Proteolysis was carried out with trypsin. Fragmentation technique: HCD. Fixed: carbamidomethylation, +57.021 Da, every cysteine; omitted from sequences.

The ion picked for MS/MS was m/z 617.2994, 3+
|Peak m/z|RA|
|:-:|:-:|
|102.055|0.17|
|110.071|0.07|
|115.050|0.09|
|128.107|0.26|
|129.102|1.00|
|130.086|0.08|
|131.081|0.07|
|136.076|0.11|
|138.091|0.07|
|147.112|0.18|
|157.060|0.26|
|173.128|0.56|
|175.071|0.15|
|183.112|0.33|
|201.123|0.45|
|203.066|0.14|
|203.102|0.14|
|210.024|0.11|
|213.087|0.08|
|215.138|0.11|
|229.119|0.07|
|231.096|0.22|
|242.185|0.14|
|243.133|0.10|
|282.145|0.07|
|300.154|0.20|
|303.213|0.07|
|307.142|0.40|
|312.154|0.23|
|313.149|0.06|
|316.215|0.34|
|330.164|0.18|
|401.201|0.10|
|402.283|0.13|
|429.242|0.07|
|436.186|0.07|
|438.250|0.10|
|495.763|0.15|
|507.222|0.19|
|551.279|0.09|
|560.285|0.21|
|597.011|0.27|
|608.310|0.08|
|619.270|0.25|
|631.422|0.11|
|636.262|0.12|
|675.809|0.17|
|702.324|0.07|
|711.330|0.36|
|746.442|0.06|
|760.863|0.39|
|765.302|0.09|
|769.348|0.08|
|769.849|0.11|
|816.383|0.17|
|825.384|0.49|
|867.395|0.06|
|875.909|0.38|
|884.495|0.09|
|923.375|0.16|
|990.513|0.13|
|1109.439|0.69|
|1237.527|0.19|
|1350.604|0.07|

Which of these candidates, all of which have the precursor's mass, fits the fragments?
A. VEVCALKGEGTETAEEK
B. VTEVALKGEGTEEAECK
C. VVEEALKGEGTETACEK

B, namely VTEVALKGEGTEEAECK. Series b and y, matched ions: 4 for A, 18 for B and 4 for C.

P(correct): 99%
Annotated peaks: 129.102 -> y1-H2O | 1109.439 -> y10 | 173.128 -> a2 | 825.384 -> y15++ | 201.123 -> b2 | 307.142 -> y2 | 760.863 -> y14++ | 875.909 -> y16++ | 711.330 -> y13++ | 183.112 -> b2-H2O | 619.270 -> y11++ | 312.154 -> b3-H2O | 231.096 -> int TE | 300.154 -> int EVA | 1237.527 -> y11 | 507.222 -> y4 | 330.164 -> b3 | 147.112 -> y1 | 675.809 -> y12++ | 102.055 -> immonium E | 816.383 -> y15-H2O++ | 923.375 -> y8 | 203.102 -> int TE-CO | 242.185 -> int LK | 636.262 -> y5 | 401.201 -> int TEVA | 765.302 -> y6 | 130.086 -> y1-NH3 | 213.087 -> int TE-H2O | 229.119 -> int EV | 282.145 -> int EVA-H2O | 702.324 -> y13-H2O++ | 436.186 -> y3 | 1350.604 -> y12 | 867.395 -> y16-NH3++